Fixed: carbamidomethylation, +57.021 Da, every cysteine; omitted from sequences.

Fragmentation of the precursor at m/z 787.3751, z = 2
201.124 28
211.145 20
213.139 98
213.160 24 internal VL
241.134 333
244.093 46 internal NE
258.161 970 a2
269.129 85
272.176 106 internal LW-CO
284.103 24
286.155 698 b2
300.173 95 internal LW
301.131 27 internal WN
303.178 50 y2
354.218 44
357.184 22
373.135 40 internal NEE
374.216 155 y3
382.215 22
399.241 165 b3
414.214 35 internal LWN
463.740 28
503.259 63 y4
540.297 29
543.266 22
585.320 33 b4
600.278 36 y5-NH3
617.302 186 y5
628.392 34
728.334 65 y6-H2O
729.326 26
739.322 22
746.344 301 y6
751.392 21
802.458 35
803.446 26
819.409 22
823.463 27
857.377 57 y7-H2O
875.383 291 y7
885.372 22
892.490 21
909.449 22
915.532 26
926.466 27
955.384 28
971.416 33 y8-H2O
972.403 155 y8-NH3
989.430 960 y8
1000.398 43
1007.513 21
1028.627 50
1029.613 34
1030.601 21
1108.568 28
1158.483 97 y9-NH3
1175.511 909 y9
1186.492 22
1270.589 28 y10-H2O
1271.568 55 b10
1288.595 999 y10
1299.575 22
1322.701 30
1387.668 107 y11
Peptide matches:
  WVLWNEENEAQR, very high, 99%
PTMs: none
Formula: C70H100N20O22
Theoretical neutral mass: 1572.7321 Da
Precursor mass error: +2.2 ppm
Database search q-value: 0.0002
Source protein: MD-2-related lipid-recognition protein-like (LOC113512908, A0A6J1WFM3)
Observed mass: 1572.736 Da
Residues the ladder does not order: Q11-R12

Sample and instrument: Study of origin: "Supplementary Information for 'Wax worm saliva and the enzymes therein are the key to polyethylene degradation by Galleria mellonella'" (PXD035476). The sample comes from Galleria mellonella. Experimental condition: material: saliva; time: larva; medium: beeswax. The protein sample was treated with trypsin for digestion. Run on Q Exactive HF.